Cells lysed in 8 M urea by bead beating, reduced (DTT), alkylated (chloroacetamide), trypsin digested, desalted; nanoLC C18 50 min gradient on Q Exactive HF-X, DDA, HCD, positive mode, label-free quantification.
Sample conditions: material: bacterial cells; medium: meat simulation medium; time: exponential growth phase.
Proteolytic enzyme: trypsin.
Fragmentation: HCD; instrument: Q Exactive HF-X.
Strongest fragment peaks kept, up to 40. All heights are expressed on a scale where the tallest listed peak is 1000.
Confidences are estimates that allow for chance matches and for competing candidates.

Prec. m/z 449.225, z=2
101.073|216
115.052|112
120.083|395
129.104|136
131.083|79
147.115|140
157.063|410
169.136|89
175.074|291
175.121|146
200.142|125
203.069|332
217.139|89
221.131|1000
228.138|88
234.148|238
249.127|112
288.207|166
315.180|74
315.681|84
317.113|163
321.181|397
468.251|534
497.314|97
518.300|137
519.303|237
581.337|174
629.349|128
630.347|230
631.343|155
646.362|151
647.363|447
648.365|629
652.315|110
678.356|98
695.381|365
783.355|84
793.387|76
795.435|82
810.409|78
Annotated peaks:
y1	147.115
y2	234.148
y3	321.181
y4	468.251
y5	581.337
y6	695.381
y7	810.409
b2	203.069
b3	317.113
y1-H2O	129.104
y6-NH3	678.356
y7-NH3	793.387
a2	175.074
F immonium	120.083
Proposed peptide: SDNIFSSK (almost certain)
Formula: C38H60N10O15; Backbone bonds with an ion: 7 of 7; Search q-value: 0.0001; Measured neutral mass: 896.435 Da